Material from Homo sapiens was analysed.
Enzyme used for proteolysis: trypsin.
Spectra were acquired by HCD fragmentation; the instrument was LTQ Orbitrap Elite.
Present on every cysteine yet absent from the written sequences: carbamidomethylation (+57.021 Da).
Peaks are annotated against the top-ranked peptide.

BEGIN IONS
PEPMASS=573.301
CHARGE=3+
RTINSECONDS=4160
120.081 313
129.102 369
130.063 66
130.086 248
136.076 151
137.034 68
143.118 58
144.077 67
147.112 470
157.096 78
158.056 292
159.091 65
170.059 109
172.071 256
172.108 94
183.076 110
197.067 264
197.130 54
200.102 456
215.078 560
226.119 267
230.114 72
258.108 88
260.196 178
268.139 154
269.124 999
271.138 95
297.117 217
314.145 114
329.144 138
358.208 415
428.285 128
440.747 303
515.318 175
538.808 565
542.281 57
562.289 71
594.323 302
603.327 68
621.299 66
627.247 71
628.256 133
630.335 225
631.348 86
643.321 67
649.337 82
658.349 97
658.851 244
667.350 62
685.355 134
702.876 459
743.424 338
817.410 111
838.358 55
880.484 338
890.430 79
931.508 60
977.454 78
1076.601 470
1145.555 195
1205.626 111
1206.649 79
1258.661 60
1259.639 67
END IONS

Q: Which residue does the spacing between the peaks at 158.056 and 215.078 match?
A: The gap comes to 57.022. The residue that fits is glycine (G), residue mass 57.021.

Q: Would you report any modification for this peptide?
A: Yes, it carries carbamylation on the N-terminus.

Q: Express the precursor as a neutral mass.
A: 1716.881 Da = 3 × (m/z − 1.00728).

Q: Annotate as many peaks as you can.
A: 147.112 y1+ +K; 260.196 y2+ +I; 428.285 y4+ +PA; 515.318 y5+ +S; 743.424 y7+ +LD; 880.484 y8+ +H; 440.747 y8++; 1076.601 y10+ +PV; 538.808 y10++; 603.327 y11++ +E; 667.350 y12++ +Q; 702.876 y13++ +A; 158.056 b1+ +[+43.0058]-N; 215.078 b2+ +G; 314.145 b3+ +V; 129.102 y1-H2O+; 130.086 y1-NH3+; 594.323 y11-H2O++; 658.349 y12-H2O++; 658.851 y12-NH3++; 197.067 b2-H2O+; 297.117 b3-NH3+; 130.063 a1+; 157.096 internal-GV; 172.108 internal-AQ-CO; 197.130 internal-PV; 200.102 internal-AQ; 230.114 internal-QE-CO; 258.108 internal-QE; 329.144 internal-AQE

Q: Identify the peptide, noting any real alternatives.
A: [+43.0058]-NGVAQEPVHLDSPAIK [high, 85%]; alternatively anything else [very low, 15%]

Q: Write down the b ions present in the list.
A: b1, b2 and b3.

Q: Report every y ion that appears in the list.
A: y1, y2, y4, y5, y7, y8, y10, y11, y12 and y13.

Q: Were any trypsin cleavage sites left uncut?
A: No missed sites.

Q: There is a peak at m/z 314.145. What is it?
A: Assignment for m/z 314.145: b3+, i.e. the first 3 residues (NGV), charge 1+.